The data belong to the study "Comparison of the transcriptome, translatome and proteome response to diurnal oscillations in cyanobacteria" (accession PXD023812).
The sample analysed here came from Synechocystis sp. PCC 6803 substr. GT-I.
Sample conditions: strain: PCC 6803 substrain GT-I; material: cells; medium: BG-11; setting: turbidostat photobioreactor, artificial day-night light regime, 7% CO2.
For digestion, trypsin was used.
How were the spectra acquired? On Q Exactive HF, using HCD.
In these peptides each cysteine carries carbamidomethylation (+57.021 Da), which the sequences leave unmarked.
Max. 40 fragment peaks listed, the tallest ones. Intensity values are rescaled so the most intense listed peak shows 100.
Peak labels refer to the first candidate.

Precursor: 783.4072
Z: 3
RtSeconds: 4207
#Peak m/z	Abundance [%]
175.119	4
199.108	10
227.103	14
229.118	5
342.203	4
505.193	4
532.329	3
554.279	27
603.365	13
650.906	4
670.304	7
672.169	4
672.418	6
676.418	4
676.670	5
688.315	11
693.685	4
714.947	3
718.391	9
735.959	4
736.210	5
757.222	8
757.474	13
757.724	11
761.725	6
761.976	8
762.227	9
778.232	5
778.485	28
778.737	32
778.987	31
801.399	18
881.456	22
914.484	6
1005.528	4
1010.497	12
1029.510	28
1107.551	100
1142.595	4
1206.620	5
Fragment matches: 175.119 [y1] | 532.329 [y4] | 603.365 [y5] | 718.391 [y6] | 881.456 [y7] | 1010.497 [y8] | 1107.551 [y9] | 554.279 [y9++] | 1206.620 [y10] | 688.315 [b7] | 801.399 [b8] | 914.484 [b9] | 1029.510 [b10] | 1142.595 [b11] | 670.304 [b7-H2O] | 199.108 [int PE-CO] | 227.103 [int PE] | 229.118 [int ID] | 342.203 [int IID] | 505.193 [int PEYD]
Match: TGLSEAEIIDIVPEYDAIMLR, 0.99
Chemical formula: C104H170N24O35S
Share of listed intensity explained: 61%
Backbone bonds with an ion: 12 of 20
From protein: D-3-phosphoglycerate dehydrogenase (serA, P73821)
Taxon: Synechocystis sp.
Measured neutral mass: 2347.200 Da
Stretches of unproven order: T1-E7, I18-L20